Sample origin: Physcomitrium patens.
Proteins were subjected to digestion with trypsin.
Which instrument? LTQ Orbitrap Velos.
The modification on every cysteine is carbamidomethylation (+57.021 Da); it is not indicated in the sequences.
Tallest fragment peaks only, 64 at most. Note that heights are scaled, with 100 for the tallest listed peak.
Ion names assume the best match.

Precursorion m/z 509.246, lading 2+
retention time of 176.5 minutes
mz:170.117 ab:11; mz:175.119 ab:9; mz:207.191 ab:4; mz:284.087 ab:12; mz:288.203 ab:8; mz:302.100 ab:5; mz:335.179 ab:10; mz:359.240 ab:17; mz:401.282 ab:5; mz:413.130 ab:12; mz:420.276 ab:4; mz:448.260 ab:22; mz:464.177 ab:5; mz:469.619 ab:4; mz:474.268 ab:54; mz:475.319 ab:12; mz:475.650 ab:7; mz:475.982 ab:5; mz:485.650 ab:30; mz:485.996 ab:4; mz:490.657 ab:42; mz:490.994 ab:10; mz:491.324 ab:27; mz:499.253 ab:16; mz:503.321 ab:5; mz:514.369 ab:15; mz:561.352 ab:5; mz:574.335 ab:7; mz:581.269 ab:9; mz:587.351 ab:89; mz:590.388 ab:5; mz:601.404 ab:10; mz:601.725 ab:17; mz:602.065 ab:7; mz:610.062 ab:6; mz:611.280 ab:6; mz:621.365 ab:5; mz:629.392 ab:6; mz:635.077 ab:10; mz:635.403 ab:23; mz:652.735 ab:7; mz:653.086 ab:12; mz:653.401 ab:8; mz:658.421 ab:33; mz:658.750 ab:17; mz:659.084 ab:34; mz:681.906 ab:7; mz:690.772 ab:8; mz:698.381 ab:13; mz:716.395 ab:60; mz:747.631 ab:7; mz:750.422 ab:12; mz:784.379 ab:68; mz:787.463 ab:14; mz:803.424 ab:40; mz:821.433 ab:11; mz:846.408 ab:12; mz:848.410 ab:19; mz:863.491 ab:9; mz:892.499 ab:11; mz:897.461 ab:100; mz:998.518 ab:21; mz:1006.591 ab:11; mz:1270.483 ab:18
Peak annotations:
175.119: y1+
288.203: y2+
359.240: y3+
474.268: y4+
587.351: y5+
716.395: y6+
803.424: y7+
302.100: b3+
698.381: y6-H2O+
284.087: b3-H2O+
413.130: b4-H2O+
Rank 1: [Acetyl]-GDSELDAIR
Confidence in the match: 99%
Other candidates: none found
Calculated mass: 1016.4775 Da; Bonds covered: 7 of 8; Protein match: Uncharacterized protein (LOC112291359, A0A2K1JID3); Organism: Physcomitrium patens; Measured neutral mass: 1016.477 Da; Order not fixed by the main ion series: G1-D2